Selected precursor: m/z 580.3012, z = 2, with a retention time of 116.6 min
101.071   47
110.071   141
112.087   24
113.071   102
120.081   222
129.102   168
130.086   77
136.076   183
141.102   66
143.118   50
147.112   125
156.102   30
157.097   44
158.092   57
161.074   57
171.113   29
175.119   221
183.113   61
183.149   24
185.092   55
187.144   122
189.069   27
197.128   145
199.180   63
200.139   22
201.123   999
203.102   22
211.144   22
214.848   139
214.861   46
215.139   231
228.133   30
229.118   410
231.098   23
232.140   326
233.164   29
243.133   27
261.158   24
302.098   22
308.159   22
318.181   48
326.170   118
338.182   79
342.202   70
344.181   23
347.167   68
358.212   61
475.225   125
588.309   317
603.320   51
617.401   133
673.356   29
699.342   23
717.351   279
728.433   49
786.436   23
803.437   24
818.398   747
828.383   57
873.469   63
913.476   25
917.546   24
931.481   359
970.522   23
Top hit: DILTEIQDGR
P(correct): 0.99
Lower-ranked matches: -
Modifications: none | Theoretical neutral mass: 1158.5881 Da | Precursor error: -0.2 ppm | Bond coverage: 8 of 9 | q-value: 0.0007 | Measured neutral mass: 1158.588 Da
Annotated peaks:
101.071   47 [immonium Q]
110.071   141 [n/a]
112.087   24 [immonium R-NH3]
113.071   102 [n/a]
120.081   222 [n/a]
129.102   168 [n/a]
130.086   77 [n/a]
136.076   183 [n/a]
141.102   66 [n/a]
143.118   50 [n/a]
147.112   125 [n/a]
156.102   30 [n/a]
157.097   44 [n/a]
158.092   57 [y1-NH3]
161.074   57 [n/a]
171.113   29 [n/a]
175.119   221 [y1]
183.113   61 [n/a]
183.149   24 [n/a]
185.092   55 [n/a]
187.144   122 [int LT-CO]
189.069   27 [n/a]
197.128   145 [int LT-H2O]
199.180   63 [n/a]
200.139   22 [n/a]
201.123   999 [a2]
203.102   22 [int TE-CO]
211.144   22 [n/a]
214.848   139 [n/a]
214.861   46 [n/a]
215.139   231 [int LT]
228.133   30 [n/a]
229.118   410 [b2]
231.098   23 [int TE]
232.140   326 [y2]
233.164   29 [n/a]
243.133   27 [int EI]
261.158   24 [n/a]
302.098   22 [n/a]
308.159   22 [n/a]
318.181   48 [n/a]
326.170   118 [int LTE-H2O]
338.182   79 [n/a]
342.202   70 [b3]
344.181   23 [int LTE]
347.167   68 [y3]
358.212   61 [n/a]
475.225   125 [y4]
588.309   317 [y5]
603.320   51 [n/a]
617.401   133 [n/a]
673.356   29 [n/a]
699.342   23 [y6-H2O]
717.351   279 [y6]
728.433   49 [n/a]
786.436   23 [n/a]
803.437   24 [n/a]
818.398   747 [y7]
828.383   57 [n/a]
873.469   63 [n/a]
913.476   25 [y8-H2O]
917.546   24 [n/a]
931.481   359 [y8]
970.522   23 [n/a]

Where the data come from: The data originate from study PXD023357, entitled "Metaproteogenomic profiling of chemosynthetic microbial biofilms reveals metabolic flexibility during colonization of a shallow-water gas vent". Recorded for this sample: organism: microbial mat metagenome (Epsilon- and Gammaproteobacteria); material: filamentous microbial biofilm; setting: shallow-water marine gas vent, about 3 m depth; extract: total protein, Laemmli buffer and urea, in-gel trypsin digest; method: label-free nanoLC-MS/MS, C18, Q Exactive HF, data-dependent acquisition. Cleavage enzyme: trypsin.